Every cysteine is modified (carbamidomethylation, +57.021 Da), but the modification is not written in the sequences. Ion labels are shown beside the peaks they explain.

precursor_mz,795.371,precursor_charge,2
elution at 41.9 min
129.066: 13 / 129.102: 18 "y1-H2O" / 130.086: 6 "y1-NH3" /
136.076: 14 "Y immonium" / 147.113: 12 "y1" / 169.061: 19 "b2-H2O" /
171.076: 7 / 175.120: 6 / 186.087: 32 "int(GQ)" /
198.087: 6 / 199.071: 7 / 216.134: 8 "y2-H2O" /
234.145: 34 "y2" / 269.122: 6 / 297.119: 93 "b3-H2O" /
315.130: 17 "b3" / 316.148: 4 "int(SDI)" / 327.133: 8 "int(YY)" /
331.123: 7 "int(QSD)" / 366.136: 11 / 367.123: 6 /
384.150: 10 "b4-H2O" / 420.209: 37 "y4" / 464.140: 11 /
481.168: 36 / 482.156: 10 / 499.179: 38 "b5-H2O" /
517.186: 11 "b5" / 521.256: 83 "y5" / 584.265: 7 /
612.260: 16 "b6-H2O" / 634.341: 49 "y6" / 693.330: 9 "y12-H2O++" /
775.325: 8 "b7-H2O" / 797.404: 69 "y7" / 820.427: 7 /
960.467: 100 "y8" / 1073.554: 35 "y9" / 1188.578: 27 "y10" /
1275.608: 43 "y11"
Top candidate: EGQSDIYYITGESK
P(correct): 99%
Competing matches: -
Chemical formula: C69H104N16O27 | Monoisotopic mass: 1588.7257 Da | Matched intensity: 86% | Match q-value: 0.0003 | Precursor neutral mass: 1588.727 Da | Residues whose order the peaks leave open: E1-Q3, G11-E12

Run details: Protease: trypsin. Spectra were acquired on Q Exactive HF.